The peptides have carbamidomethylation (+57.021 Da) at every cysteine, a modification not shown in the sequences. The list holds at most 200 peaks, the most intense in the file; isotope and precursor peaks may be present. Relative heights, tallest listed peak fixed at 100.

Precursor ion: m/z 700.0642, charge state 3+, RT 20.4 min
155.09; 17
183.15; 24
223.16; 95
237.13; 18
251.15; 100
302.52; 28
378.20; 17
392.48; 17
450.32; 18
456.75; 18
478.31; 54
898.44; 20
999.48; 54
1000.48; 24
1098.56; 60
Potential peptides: {"KVHIPSPIKVTGEHEATVR": 0.60}
Peak identities: 898.44 y8, 999.48 y9, 1098.56 y10, 478.31 b4

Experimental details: Source organism: Microbacterium sp. The sample: strain: HG3. The proteins had been digested by trypsin. Acquired on Q Exactive HF.